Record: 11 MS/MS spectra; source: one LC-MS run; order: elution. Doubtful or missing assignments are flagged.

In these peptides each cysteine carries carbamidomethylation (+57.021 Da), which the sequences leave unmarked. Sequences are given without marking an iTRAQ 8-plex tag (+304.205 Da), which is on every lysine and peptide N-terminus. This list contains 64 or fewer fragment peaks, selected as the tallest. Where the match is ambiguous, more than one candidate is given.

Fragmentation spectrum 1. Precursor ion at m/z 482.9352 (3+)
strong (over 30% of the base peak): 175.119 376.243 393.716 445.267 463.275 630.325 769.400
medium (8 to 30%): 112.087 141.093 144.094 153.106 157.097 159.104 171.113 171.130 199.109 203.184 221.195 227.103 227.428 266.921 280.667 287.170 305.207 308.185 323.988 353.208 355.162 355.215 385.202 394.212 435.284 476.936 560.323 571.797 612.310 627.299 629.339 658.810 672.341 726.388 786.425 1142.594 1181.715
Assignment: ASPTPEQTRR [70%]
Observed mass: 1445.784 Da
Fragment annotation: {"112.087": "imm(R-NH3)", "171.113": "internal PT-CO", "175.119": "y1+", "199.109": "internal PT", "227.103": "internal PE", "280.667": "y4++", "355.162": "internal PEQ", "376.243": "b1+", "385.202": "y6-NH3++", "393.716": "y6++", "435.284": "a2+", "445.267": "b2-H2O+", "463.275": "b2+", "476.936": "parent-H2O+++", "560.323": "y4+", "612.310": "internal PEQTR", "672.341": "y5-NH3+", "769.400": "y6-NH3+", "786.425": "y6+"}

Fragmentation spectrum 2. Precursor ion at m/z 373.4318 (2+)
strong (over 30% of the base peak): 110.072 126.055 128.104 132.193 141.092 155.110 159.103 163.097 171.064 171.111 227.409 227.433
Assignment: no reliable match
Observed mass: 744.849 Da

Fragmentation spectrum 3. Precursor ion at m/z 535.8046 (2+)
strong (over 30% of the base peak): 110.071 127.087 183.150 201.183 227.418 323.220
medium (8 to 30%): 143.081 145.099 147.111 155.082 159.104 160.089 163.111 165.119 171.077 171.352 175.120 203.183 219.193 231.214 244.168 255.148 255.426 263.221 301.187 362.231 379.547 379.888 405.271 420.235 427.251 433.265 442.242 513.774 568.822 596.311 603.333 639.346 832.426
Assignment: none found
Observed mass: 1069.595 Da

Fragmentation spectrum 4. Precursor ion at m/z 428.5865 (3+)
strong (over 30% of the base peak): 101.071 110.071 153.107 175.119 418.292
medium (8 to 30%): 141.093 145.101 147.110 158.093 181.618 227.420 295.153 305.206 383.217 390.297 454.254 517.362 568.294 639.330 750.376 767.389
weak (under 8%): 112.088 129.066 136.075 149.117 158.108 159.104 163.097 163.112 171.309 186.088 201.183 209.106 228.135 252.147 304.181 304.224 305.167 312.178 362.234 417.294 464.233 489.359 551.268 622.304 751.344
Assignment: LVQANAAHR [99%]
Chemical formula: C48[13C]7H94N19[15N]O15
Observed mass: 1282.738 Da
Stretches of unproven order: none
Fragment annotation: {"101.071": "imm(Q)", "110.071": "imm(H)", "112.088": "imm(R-NH3)", "158.093": "y1-NH3+", "175.119": "y1+", "186.088": "internal AN", "228.135": "internal VQ", "295.153": "y2-NH3+", "312.178": "y2+", "383.217": "y3+", "390.297": "a1+", "418.292": "b1+", "454.254": "y4+", "517.362": "b2+", "551.268": "y5-NH3+", "568.294": "y5+", "622.304": "y6-NH3+", "639.330": "y6+", "767.389": "y7+"}

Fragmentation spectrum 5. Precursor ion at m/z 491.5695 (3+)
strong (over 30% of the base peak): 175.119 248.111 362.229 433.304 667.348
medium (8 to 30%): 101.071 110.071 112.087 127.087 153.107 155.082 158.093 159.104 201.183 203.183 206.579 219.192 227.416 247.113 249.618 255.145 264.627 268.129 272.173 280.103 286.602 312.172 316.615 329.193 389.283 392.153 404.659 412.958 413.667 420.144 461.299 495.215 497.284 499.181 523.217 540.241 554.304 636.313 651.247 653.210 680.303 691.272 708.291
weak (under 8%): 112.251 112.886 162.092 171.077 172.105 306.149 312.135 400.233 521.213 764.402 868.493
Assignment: unknown
Observed mass: 1471.687 Da

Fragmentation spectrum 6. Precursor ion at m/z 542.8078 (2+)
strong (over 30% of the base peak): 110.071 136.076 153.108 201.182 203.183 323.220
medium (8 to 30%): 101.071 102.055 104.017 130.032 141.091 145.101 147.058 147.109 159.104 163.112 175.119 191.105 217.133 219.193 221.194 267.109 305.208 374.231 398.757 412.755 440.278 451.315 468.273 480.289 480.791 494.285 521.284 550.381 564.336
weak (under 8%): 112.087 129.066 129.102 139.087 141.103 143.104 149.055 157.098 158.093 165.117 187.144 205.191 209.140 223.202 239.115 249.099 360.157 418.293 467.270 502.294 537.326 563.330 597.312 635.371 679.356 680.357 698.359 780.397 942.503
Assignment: no peptide assigned
Observed mass: 1083.601 Da

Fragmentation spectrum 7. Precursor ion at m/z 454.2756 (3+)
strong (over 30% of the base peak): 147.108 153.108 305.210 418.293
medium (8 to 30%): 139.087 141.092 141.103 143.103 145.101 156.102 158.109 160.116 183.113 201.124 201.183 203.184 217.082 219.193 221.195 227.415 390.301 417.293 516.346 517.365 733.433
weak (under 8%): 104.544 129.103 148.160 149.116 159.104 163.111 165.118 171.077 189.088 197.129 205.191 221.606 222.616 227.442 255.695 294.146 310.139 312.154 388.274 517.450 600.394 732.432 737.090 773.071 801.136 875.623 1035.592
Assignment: no reliable match
Observed mass: 1359.805 Da

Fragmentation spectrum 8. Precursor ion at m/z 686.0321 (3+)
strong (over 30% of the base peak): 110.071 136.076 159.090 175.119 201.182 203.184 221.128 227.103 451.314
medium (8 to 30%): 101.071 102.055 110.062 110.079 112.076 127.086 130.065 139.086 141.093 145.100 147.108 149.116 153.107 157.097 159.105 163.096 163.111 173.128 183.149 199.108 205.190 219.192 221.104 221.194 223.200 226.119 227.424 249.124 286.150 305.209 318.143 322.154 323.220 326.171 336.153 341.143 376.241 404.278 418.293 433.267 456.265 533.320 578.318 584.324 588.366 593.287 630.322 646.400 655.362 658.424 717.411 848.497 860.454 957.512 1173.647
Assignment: unidentified
Observed mass: 2055.074 Da

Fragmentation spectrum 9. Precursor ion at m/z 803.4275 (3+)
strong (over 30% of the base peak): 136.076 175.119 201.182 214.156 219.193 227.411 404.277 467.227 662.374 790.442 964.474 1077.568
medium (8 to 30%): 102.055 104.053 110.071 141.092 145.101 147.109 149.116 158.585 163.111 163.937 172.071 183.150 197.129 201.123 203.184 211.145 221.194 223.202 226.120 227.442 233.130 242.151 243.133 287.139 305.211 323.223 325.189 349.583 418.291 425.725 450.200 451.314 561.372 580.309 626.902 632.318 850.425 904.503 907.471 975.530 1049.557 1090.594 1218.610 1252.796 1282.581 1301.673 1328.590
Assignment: VGSGGMGGGLLENANPLIYER [90%]
Chemical formula: C97[13C]7H170N29[15N]O33S
Source protein: Cytosolic iron-sulfur assembly component 2B (CIAO2B, A0A8C2PFE2)
Position in protein: 12-32
Observed mass: 2407.261 Da
Stretches of unproven order: G2-G5, M6-G7, E12-N13, P16-L17, Y19-E20
Fragment annotation: {"102.055": "imm(E)", "104.053": "imm(M)", "136.076": "imm(Y)", "172.071": "internal GGG", "175.119": "y1+", "183.150": "internal PL-CO", "211.145": "internal PL", "243.133": "internal LE", "287.139": "y2-NH3+", "305.211": "intact tag", "325.189": "internal NPL", "404.277": "b1+", "450.200": "y3-NH3+", "467.227": "y3+", "580.309": "y4+", "662.374": "b5+", "790.442": "y6+", "850.425": "b7+", "904.503": "y7+", "907.471": "b8+", "964.474": "b9+", "975.530": "y8+", "1077.568": "b10+", "1218.610": "y10+", "1301.673": "b12-H2O+"}

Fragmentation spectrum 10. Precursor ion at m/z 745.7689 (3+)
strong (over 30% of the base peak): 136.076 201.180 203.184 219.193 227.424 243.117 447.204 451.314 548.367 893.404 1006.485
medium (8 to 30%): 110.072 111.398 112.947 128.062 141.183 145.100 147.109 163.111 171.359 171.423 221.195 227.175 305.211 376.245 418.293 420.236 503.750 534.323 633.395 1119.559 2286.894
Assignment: GCNQELLLTLIQPK [90%]
Chemical formula: C85[13C]14H171N25[15N]2O28S
Observed mass: 2234.285 Da
Stretches of unproven order: G1-E5, L8-Q12
Fragment annotation: {"305.211": "intact tag", "451.314": "y1+", "548.367": "y2+", "893.404": "b5+", "1006.485": "b6+", "1119.559": "b7+"}

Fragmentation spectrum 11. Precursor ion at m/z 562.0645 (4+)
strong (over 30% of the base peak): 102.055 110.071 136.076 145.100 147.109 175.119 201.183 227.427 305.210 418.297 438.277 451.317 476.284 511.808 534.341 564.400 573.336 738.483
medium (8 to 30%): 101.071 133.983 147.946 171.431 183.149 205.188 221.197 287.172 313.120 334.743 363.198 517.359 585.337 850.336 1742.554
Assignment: no confident match
Observed mass: 2244.229 Da

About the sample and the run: The sample material stems from Capra hircus. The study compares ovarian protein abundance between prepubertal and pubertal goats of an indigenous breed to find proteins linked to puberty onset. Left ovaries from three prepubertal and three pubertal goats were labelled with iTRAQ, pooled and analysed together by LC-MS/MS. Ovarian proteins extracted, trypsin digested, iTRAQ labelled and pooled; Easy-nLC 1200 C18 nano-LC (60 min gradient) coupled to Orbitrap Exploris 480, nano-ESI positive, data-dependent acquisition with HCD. The sample: strain: Anhui white goat; material: ovary; itraq mix: prepubertal and pubertal ovaries. The digesting enzyme was trypsin.